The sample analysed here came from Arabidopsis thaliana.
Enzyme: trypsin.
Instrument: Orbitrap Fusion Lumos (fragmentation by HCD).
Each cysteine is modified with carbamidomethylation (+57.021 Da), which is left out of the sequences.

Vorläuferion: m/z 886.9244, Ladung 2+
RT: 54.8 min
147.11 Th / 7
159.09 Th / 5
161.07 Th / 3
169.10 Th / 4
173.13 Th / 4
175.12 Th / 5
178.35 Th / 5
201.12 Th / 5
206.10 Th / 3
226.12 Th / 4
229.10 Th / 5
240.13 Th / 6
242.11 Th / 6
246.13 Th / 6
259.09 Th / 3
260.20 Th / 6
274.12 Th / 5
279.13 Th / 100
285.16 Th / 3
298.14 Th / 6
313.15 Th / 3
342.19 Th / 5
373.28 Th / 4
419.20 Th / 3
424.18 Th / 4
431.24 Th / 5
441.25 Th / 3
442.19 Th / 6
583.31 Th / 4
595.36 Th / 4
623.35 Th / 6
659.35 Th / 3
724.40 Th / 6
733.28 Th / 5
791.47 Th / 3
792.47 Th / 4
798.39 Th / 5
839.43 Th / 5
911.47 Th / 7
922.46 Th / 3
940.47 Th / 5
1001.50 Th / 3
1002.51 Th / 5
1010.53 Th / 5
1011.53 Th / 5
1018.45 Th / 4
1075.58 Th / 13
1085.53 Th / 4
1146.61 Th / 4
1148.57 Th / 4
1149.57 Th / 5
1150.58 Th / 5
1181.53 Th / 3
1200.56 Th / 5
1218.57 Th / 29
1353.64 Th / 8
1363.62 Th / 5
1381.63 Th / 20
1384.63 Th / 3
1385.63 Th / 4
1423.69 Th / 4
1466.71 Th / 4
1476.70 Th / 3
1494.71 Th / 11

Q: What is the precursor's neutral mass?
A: A neutral mass of 1771.834 Da follows from (m/z − 1.00728) × 2.

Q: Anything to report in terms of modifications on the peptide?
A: None to report.

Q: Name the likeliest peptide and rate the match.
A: SLLTAHTDTYDYLPY
Conf.: 99%

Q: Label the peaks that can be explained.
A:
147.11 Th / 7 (?)
159.09 Th / 5 (?)
161.07 Th / 3 (?)
169.10 Th / 4 (?)
173.13 Th / 4 (a2)
175.12 Th / 5 (?)
178.35 Th / 5 (?)
201.12 Th / 5 (b2)
206.10 Th / 3 (?)
226.12 Th / 4 (?)
229.10 Th / 5 (?)
240.13 Th / 6 (?)
242.11 Th / 6 (?)
246.13 Th / 6 (?)
259.09 Th / 3 (?)
260.20 Th / 6 (?)
274.12 Th / 5 (?)
279.13 Th / 100 (y2)
285.16 Th / 3 (?)
298.14 Th / 6 (?)
313.15 Th / 3 (?)
342.19 Th / 5 (?)
373.28 Th / 4 (?)
419.20 Th / 3 (?)
424.18 Th / 4 (?)
431.24 Th / 5 (?)
441.25 Th / 3 (?)
442.19 Th / 6 (?)
583.31 Th / 4 (?)
595.36 Th / 4 (a6)
623.35 Th / 6 (b6)
659.35 Th / 3 (?)
724.40 Th / 6 (b7)
733.28 Th / 5 (?)
791.47 Th / 3 (?)
792.47 Th / 4 (?)
798.39 Th / 5 (?)
839.43 Th / 5 (b8)
911.47 Th / 7 (?)
922.46 Th / 3 (b9-H2O)
940.47 Th / 5 (b9)
1001.50 Th / 3 (?)
1002.51 Th / 5 (?)
1010.53 Th / 5 (?)
1011.53 Th / 5 (?)
1018.45 Th / 4 (?)
1075.58 Th / 13 (?)
1085.53 Th / 4 (b10-H2O)
1146.61 Th / 4 (?)
1148.57 Th / 4 (?)
1149.57 Th / 5 (?)
1150.58 Th / 5 (?)
1181.53 Th / 3 (?)
1200.56 Th / 5 (b11-H2O)
1218.57 Th / 29 (b11)
1353.64 Th / 8 (a12)
1363.62 Th / 5 (b12-H2O)
1381.63 Th / 20 (b12)
1384.63 Th / 3 (?)
1385.63 Th / 4 (?)
1423.69 Th / 4 (?)
1466.71 Th / 4 (a13)
1476.70 Th / 3 (b13-H2O)
1494.71 Th / 11 (b13)

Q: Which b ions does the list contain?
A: b2, b6, b7, b8, b9, b11, b12 and b13.

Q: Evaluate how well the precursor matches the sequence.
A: Using the theoretical m/z of 886.9225, one obtains an error of +2.1 ppm.